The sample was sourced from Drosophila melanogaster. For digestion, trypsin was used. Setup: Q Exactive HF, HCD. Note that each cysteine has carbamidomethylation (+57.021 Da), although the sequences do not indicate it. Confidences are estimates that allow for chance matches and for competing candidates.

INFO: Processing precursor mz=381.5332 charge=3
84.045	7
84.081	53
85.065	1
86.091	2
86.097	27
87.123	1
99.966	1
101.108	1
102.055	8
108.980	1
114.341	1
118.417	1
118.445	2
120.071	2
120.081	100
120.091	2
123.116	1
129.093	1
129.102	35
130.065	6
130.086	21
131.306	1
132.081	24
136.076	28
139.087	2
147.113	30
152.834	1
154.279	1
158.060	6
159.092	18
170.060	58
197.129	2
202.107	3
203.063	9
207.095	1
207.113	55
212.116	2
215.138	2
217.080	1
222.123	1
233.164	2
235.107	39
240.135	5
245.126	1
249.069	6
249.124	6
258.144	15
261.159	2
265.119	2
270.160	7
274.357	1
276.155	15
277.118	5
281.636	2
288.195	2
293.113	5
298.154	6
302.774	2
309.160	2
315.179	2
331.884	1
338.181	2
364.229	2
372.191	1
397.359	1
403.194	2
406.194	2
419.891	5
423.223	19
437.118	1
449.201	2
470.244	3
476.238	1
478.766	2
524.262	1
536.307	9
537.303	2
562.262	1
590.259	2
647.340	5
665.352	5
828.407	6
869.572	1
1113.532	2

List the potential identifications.
  WKYELFEK | firm, 99%

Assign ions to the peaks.
ion	m/z
imm(F)	120.081
imm(K-NH3)	84.081
y1-H2O	129.102
y1	147.113
imm(Y)	136.076
imm(L/I)	86.097
y1-NH3	130.086
y3	423.223
imm(W)	159.092
y2	276.155
y2-H2O	258.144
y4	536.307
imm(E)	102.055
imm(E-H2O)	84.045
int. FE-CO	249.124
y6	828.407
b2-NH3	298.154
int. YE	293.113
y5	665.352
int. FE	277.118
y5-H2O	647.340
y7-NH3^2	470.244
int. LF-CO	233.164
b4-NH3	590.259
int. YE-CO	265.119
b2	315.179
y3^2	212.116
int. LF	261.159
y7^2	478.766
y3-NH3	406.194
imm(K)	101.108

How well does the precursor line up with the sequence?
With a calculated m/z of 381.5342, the error comes to -2.6 ppm.

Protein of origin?
Holocytochrome c-type synthase (Cchl, Q9VD55), residues 260 to 267.

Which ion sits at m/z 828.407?
The ion y6 accounts for m/z 828.407: the last 6 residues (YELFEK), charge 1+.